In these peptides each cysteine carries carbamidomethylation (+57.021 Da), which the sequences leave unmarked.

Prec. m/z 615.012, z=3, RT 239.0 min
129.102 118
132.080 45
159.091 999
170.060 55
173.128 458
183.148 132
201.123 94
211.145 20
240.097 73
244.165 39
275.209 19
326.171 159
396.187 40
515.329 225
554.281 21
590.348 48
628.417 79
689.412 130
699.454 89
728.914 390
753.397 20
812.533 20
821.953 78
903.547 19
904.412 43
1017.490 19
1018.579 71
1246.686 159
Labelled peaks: [(129.102, "y1-H2O"), (159.091, "immonium W"), (173.128, "a2"), (183.148, "PL-CO internal"), (201.123, "b2"), (211.145, "PL internal"), (275.209, "y2"), (326.171, "PLD internal"), (554.281, "PLDLD internal"), (590.348, "y5"), (689.412, "y6"), (728.914, "y13(2+)"), (821.953, "y14(2+)"), (903.547, "y8"), (1018.579, "y9"), (1246.686, "y11")]
Candidate: SLWPLDLDTIVESVKK (almost certain)
Mods: none | Matched intensity: 80% | Bonds covered: 8 of 15 | Measured neutral mass: 1842.014 Da | Order not fixed by the main ion series: S1-L2, P4-L5, D6-L7, T9-I10, E12-V14

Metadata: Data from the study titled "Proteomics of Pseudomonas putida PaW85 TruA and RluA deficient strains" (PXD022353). Sample origin: Pseudomonas putida KT2440. Proteins were cut into peptides with trypsin. MS/MS acquired on LTQ Orbitrap XL.